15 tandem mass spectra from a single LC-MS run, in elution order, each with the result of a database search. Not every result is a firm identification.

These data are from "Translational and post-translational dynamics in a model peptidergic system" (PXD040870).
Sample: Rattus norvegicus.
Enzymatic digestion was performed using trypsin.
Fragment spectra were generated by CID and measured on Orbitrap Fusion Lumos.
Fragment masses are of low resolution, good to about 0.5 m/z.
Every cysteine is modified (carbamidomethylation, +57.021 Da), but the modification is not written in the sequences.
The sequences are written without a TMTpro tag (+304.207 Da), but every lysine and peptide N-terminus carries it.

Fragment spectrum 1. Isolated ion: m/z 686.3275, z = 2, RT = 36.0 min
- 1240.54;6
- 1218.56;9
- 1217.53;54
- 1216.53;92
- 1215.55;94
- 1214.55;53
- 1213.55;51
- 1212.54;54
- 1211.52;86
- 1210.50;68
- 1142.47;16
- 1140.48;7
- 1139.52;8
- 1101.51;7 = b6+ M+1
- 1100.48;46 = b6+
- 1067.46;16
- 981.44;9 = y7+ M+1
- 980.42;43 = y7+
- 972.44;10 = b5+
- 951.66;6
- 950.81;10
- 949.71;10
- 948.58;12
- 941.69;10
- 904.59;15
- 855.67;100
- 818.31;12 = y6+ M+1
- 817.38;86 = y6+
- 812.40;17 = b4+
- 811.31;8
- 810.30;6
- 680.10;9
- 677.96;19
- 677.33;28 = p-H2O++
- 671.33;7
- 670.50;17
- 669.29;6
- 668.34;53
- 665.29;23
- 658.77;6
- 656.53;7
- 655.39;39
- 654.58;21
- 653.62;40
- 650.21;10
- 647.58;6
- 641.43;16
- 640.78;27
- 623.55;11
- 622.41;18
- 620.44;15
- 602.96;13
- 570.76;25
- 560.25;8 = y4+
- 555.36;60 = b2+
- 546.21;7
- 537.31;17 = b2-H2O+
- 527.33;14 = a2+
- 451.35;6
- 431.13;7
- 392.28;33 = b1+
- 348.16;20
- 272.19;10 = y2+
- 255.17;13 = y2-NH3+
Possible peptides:
1. SYPCCQPR, probability 98%
PTMs: only the fixed ones
Precursor error: +0.6 ppm
Intensity explained: 25%
Species: Rattus norvegicus
Precursor neutral mass: 1370.640 Da

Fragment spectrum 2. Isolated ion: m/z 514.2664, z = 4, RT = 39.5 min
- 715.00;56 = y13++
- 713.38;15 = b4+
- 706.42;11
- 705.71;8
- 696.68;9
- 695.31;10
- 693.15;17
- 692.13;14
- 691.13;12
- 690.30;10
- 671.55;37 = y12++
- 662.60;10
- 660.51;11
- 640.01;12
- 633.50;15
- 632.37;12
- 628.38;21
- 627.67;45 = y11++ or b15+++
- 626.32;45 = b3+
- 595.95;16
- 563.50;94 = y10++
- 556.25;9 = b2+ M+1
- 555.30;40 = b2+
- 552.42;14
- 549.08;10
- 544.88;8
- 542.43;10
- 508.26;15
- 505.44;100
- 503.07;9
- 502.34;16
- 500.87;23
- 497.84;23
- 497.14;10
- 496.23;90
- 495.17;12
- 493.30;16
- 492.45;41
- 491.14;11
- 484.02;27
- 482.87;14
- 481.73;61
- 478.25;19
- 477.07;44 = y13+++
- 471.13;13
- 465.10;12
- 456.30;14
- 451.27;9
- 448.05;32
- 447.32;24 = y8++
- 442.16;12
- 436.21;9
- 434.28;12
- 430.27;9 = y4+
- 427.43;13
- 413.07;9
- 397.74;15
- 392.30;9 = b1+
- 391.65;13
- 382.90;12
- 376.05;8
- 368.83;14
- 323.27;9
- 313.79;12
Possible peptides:
1. SYASSETMVR[Methyl]GHGPTR, probability 80%
Precursor neutral mass: 2053.036 Da

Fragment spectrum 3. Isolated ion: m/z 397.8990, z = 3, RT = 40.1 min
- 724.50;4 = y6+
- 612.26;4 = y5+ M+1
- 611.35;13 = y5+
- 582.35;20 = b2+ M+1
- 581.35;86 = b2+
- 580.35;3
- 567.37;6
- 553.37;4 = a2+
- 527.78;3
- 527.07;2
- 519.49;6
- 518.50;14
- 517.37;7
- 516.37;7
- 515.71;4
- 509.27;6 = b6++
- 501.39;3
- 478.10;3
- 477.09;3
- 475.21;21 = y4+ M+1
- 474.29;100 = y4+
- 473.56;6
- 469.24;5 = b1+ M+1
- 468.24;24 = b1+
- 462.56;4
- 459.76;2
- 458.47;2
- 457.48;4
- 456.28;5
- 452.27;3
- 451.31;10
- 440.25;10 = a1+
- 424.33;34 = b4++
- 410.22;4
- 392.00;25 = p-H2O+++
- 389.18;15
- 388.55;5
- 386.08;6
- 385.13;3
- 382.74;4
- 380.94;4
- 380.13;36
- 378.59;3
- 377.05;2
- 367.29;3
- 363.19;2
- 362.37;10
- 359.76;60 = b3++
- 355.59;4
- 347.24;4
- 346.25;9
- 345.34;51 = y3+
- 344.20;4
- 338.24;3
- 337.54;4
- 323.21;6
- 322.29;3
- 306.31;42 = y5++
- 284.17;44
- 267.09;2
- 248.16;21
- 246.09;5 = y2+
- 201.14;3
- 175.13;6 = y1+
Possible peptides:
1. YLHEVAR, probability 80%
2. YIHEVAR, probability 20%
Precursor neutral mass: 1190.675 Da

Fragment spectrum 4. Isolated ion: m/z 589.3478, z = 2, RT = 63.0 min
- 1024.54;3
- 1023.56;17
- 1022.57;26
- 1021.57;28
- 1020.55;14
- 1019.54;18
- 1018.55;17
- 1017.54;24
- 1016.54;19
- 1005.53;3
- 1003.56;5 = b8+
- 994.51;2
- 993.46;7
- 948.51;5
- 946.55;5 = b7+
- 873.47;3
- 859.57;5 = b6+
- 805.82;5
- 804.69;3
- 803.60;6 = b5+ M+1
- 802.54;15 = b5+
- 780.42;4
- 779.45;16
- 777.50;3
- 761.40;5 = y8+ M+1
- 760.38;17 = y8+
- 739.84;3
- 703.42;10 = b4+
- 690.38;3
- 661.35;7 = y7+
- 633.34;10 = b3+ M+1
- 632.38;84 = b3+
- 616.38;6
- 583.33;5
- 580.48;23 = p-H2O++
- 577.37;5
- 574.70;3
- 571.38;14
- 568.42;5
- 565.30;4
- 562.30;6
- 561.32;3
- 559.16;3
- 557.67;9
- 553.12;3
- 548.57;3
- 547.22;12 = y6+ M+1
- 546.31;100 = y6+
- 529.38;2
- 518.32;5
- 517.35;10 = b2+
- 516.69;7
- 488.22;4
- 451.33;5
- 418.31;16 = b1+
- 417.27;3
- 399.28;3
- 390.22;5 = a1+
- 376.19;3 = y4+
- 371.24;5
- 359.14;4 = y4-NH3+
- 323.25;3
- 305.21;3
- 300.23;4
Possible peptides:
1. LVN[Deamidated]AVGSGR, probability 99%
PTMs: deamidation on N3
Precursor error: +2.0 ppm
Intensity explained: 51%
Species: Rattus norvegicus
Precursor neutral mass: 1176.681 Da

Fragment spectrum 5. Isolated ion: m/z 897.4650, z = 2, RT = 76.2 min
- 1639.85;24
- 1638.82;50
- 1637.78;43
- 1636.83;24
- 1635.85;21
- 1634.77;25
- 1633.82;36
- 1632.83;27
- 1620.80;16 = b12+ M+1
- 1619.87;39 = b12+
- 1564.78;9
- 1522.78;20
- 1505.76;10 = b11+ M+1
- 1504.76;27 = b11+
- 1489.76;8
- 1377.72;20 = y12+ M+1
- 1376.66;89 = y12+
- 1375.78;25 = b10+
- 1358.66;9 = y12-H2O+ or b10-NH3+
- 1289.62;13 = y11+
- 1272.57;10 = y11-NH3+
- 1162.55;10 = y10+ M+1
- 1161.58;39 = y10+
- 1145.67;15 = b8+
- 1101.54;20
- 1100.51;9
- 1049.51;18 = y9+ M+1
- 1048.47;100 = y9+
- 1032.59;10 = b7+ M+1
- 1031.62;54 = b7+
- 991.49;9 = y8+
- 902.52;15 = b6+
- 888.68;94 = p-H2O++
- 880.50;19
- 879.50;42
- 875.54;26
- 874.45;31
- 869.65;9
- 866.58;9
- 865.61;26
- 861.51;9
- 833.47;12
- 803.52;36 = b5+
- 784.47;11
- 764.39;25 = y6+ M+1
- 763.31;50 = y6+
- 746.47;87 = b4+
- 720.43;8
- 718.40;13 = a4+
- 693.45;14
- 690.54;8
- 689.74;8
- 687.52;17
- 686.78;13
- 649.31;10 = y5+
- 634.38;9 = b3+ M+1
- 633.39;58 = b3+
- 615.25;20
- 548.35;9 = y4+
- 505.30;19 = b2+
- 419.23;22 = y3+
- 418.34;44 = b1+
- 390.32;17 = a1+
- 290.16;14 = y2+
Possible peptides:
1. LSQIGVENTEEN[Deamidated]R, probability 99%
PTMs: deamidation on N12
Precursor error: +1.5 ppm
Intensity explained: 63%
Species: Rattus norvegicus
Precursor neutral mass: 1792.915 Da

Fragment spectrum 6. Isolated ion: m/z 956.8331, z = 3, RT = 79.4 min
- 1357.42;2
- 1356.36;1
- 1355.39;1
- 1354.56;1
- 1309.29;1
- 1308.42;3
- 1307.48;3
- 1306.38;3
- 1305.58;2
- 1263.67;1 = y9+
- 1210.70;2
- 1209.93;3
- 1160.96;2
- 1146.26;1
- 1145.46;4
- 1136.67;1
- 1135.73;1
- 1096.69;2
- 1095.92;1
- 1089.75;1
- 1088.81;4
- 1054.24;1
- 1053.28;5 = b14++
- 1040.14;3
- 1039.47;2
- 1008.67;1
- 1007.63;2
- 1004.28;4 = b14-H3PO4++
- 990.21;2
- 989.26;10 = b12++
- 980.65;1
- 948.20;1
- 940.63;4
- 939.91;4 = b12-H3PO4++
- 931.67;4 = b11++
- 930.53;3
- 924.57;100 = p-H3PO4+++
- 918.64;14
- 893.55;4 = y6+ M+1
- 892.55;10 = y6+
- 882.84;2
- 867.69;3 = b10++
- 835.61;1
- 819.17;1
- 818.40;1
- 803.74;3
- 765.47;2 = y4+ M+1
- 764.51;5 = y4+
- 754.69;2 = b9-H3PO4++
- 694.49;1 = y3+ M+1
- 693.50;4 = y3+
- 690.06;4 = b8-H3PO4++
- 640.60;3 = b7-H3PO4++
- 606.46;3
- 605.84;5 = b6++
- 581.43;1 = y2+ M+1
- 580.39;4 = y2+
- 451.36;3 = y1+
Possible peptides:
1. SAEKADS[Phospho]VEQQDGAALEK, probability 95%
PTMs: phosphorylation on S7
Precursor error: +1.4 ppm
Intensity explained: 67%
Precursor neutral mass: 2867.477 Da

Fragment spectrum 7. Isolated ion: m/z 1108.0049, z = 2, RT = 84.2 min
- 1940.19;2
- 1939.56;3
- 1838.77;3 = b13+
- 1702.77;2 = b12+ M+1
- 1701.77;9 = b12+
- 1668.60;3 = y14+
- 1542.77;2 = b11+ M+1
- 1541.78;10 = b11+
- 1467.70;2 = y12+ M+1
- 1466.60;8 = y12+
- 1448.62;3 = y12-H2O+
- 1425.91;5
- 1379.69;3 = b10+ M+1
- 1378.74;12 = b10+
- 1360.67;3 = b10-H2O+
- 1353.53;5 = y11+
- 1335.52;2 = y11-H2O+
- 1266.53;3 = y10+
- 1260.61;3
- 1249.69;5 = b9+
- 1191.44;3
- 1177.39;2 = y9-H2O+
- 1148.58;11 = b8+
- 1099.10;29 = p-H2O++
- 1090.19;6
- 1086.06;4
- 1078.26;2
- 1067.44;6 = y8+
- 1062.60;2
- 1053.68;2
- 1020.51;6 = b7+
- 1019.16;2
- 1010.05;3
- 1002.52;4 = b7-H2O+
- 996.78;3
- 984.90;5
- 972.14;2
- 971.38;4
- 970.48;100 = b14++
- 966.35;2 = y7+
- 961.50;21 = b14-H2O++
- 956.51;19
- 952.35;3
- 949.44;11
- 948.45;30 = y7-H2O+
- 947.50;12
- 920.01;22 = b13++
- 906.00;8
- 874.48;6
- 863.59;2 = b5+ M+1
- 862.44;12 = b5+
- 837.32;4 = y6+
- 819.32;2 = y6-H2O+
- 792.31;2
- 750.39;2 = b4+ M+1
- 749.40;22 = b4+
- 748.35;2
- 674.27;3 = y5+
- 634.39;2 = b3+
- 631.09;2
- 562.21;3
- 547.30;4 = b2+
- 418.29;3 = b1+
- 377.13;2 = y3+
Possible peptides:
1. LESDISAQTEYCHTPC, probability 99%
PTMs: only the fixed ones
Precursor error: +2.6 ppm
Intensity explained: 75%
Species: Rattus norvegicus
Precursor neutral mass: 2213.995 Da

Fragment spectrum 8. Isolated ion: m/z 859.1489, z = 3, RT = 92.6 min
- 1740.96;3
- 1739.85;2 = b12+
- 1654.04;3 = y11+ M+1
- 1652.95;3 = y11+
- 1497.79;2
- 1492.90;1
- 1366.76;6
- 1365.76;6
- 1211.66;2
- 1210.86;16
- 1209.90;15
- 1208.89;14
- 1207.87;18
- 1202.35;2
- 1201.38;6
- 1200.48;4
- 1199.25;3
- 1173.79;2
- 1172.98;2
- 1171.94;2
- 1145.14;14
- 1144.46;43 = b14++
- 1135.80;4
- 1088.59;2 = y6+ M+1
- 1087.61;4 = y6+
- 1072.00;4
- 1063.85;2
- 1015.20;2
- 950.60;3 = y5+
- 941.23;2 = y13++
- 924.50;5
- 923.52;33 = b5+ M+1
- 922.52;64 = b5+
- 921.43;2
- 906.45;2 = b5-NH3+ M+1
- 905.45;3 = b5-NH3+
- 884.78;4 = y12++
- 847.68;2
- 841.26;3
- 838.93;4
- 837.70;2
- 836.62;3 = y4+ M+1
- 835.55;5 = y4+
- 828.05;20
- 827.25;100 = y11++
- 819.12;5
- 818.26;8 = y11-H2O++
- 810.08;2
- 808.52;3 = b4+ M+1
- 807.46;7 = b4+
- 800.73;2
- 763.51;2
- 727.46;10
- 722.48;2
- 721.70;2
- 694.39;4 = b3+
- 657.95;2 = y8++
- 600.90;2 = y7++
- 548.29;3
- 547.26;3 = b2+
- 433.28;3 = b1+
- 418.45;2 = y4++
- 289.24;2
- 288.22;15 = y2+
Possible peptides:
1. QNFIDPLQNLHDKDLR with an M+1 precursor, probability 80%
2. QNFIDPLQN[Deamidated]LHDKDLR, probability 10%
3. QNFIDPLQ[Deamidated]NLHDKDLR, probability 5%
Species: Rattus norvegicus
Precursor neutral mass: 2574.425 Da (M+1 peak)

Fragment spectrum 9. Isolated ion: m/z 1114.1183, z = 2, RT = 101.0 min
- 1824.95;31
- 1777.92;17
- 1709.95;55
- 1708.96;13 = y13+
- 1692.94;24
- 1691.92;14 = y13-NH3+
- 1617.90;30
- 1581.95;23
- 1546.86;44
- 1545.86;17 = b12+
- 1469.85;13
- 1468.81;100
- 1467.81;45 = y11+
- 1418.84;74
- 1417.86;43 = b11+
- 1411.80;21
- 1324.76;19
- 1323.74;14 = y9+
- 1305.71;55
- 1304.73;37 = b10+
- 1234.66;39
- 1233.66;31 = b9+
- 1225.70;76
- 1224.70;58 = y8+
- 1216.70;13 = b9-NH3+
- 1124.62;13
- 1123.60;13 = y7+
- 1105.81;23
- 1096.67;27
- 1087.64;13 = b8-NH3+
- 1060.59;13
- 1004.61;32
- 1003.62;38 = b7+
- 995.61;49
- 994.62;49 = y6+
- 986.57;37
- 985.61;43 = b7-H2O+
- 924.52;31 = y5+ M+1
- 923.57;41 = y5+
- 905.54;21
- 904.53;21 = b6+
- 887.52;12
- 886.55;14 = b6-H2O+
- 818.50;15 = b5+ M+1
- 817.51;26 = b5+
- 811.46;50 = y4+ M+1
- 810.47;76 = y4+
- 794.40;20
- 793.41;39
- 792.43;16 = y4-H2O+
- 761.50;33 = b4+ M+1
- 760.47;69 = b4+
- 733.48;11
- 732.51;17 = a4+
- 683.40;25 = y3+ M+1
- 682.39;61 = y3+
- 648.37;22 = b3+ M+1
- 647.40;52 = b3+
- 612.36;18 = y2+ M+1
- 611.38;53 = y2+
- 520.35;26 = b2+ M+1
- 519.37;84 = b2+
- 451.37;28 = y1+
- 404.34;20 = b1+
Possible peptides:
1. VN[Deamidated]QIGSVTEAIQACK, probability 98%
PTMs: deamidation on N2
Precursor error: +2.0 ppm
Intensity explained: 57%
Species: Rattus norvegicus
Precursor neutral mass: 2226.222 Da

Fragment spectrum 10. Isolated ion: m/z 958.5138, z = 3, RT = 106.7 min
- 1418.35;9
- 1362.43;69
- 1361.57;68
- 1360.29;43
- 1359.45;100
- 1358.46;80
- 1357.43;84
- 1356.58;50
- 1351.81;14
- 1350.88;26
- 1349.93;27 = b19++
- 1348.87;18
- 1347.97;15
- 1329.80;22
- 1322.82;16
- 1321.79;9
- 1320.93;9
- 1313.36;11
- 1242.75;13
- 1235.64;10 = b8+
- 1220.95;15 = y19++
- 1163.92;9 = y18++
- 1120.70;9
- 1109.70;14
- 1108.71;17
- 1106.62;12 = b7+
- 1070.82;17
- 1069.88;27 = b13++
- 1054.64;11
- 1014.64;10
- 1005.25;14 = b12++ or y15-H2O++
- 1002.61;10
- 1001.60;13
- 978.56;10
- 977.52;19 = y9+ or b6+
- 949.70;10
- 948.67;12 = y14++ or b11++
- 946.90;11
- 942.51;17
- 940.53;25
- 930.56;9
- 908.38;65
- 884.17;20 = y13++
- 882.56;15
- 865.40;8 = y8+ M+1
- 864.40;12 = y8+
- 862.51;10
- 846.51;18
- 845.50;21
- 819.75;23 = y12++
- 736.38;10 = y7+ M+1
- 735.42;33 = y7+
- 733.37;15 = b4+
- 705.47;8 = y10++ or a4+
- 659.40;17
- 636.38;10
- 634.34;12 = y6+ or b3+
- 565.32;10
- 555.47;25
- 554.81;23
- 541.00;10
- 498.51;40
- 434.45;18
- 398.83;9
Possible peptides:
1. QNSVLMEENNKLETMLGSAR with an M+1 precursor, probability 90%
2. QNSVLMEEN[Deamidated]NKLETMLGSAR, probability 5%
PTMs: only the fixed ones
Intensity explained: 20%
Species: Rattus norvegicus
Precursor neutral mass: 2872.520 Da (M+1 peak)

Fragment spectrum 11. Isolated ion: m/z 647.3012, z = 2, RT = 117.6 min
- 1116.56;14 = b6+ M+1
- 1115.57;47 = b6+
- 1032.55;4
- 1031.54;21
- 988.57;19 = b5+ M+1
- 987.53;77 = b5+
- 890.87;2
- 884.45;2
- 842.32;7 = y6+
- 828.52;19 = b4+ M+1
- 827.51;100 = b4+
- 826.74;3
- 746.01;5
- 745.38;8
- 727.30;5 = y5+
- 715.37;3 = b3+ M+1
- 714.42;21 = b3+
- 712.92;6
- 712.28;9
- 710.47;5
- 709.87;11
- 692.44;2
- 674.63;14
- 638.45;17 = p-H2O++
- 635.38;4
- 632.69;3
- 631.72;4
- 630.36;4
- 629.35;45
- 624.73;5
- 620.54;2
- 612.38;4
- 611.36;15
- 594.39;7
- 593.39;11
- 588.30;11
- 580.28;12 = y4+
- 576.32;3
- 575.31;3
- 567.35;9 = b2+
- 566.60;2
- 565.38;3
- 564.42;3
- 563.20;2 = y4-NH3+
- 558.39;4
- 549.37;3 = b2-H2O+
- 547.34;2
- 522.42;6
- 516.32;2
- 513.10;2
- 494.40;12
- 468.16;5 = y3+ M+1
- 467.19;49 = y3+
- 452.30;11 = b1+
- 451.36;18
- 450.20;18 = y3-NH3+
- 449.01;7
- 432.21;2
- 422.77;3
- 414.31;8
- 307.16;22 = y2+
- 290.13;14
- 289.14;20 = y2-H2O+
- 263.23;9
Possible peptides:
1. FDFLCQC, probability 99%
PTMs: only the fixed ones
Precursor error: +1.9 ppm
Intensity explained: 61%
Species: Rattus norvegicus
Precursor neutral mass: 1292.588 Da

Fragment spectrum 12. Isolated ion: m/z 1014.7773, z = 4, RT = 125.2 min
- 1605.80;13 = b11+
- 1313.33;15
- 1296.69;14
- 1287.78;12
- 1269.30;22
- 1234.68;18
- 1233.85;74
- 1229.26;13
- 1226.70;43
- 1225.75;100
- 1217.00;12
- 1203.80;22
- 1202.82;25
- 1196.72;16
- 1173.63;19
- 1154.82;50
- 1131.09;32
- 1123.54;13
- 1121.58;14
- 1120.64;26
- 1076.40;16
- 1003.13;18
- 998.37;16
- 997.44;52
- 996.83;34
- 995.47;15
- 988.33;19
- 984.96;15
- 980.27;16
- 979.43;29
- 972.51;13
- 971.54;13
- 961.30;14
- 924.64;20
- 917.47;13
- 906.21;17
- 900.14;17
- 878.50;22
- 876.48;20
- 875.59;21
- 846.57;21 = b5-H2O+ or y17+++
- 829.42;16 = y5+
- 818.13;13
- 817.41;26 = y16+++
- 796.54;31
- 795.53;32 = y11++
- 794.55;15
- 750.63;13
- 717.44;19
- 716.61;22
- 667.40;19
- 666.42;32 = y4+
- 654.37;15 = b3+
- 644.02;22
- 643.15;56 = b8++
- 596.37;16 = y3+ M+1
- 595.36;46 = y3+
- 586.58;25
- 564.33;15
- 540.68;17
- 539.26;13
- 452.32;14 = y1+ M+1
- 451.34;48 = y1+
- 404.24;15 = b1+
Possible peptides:
1. VSYPLCFIFSSPLGCKPEQQMM[Oxidation]YAGSK with an M+2 precursor, probability 40%
2. VSYPLCFIFSSPLGCKPEQQM[Oxidation]MYAGSK with an M+2 precursor, probability 40%
Precursor neutral mass: 4055.080 Da (M+2 peak)

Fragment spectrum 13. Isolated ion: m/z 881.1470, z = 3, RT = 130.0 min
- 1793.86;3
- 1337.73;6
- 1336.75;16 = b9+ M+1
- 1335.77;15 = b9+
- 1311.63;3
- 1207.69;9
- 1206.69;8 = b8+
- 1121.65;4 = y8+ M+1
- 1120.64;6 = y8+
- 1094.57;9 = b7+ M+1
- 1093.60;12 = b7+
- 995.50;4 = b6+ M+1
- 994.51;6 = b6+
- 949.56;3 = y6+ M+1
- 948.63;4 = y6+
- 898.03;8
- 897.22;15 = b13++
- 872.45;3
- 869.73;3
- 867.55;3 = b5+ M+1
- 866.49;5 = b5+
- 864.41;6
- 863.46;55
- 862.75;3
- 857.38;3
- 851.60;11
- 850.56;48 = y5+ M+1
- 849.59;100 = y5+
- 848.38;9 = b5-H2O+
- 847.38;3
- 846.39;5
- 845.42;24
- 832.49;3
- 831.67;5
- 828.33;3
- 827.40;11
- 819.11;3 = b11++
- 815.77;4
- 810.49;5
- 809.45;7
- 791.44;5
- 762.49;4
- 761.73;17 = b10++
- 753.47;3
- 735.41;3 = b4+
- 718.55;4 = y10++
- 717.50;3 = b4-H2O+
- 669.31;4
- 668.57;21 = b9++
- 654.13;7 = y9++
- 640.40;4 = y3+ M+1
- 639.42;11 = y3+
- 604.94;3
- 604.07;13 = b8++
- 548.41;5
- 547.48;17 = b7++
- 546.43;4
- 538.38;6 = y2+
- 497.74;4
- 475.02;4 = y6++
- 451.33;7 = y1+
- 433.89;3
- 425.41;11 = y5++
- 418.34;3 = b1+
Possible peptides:
1. LMEGMQVLEWN[Deamidated]GVPLTSK, probability 98%
PTMs: deamidation on N11
Precursor error: +1.5 ppm
Intensity explained: 65%
Species: Rattus norvegicus
Precursor neutral mass: 2640.419 Da

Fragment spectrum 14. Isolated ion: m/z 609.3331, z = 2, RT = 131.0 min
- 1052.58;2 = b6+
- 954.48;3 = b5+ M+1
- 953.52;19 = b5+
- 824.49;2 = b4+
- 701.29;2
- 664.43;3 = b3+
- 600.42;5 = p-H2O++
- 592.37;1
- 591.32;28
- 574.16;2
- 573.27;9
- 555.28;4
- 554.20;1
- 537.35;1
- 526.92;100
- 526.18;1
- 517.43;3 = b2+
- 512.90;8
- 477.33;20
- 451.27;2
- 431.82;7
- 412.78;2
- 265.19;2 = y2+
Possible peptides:
1. LVFCEVF, probability 90%
PTMs: only the fixed ones
Precursor error: +2.4 ppm
Intensity explained: 17%
Precursor neutral mass: 1216.652 Da

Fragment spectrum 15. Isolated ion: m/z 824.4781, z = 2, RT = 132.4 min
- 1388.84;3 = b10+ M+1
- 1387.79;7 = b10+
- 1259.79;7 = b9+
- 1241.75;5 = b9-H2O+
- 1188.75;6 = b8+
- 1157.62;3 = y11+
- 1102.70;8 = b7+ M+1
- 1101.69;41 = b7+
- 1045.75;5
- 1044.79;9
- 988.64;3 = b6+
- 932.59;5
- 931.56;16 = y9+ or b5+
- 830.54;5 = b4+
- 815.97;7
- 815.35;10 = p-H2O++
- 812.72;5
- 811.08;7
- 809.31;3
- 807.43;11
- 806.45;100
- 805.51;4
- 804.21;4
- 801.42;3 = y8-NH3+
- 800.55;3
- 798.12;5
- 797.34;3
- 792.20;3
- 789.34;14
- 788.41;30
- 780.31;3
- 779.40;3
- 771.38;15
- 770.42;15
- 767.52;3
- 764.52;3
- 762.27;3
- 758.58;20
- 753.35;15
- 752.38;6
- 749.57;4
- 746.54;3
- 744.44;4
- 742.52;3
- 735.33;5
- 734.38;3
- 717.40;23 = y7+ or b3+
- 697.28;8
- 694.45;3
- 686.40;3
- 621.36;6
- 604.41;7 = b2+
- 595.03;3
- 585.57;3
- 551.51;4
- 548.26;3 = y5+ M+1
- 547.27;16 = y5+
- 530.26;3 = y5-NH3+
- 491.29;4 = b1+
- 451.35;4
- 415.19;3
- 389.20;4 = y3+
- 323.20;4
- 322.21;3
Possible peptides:
1. WLLLTGISAQQN, probability 99%
PTMs: only the fixed ones
Precursor error: +6.1 ppm
Intensity explained: 33%
Species: Rattus norvegicus
Precursor neutral mass: 1646.942 Da